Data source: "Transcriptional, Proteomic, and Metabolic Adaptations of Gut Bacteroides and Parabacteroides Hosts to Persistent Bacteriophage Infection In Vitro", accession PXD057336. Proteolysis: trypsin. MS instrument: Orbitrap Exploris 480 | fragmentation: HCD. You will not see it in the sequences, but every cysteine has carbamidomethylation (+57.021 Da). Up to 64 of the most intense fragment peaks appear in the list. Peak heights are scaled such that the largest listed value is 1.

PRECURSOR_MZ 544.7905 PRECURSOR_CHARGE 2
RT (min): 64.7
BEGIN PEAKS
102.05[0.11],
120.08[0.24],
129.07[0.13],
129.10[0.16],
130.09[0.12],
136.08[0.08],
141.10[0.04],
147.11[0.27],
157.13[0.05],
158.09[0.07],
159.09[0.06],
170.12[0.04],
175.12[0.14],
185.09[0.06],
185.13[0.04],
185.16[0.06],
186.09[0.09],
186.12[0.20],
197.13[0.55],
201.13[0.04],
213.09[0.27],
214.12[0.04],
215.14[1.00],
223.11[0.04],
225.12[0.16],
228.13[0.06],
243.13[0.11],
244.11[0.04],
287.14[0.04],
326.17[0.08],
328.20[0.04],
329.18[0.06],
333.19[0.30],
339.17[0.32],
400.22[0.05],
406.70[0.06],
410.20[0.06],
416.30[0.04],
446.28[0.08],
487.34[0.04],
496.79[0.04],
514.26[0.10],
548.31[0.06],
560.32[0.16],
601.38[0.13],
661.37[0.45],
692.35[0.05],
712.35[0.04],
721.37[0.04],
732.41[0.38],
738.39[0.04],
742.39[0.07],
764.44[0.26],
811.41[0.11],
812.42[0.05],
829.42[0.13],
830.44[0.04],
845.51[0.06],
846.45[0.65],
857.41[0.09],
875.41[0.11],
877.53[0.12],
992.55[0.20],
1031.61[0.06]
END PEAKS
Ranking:
- EINATNLWK: 0.99
Chemical formula: C49H77N13O15
Monoisotopic mass: 1087.5662 Da
Matched intensity: 55%
Order taken from the database: E1-I2
What each peak is:
mz,ion
102.05,a1
129.10,y1-18
130.09,y1-17
147.11,y1
158.09,int NA-28
159.09,imm W
186.09,int NA
215.14,a2
225.12,b2-18
228.13,int IN
243.13,b2
287.14,int NAT
329.18,a3
333.19,y2
339.17,b3-18
410.20,b4-18
446.28,y3
560.32,y4
661.37,y5
732.41,y6
829.42,y7-17
846.45,y7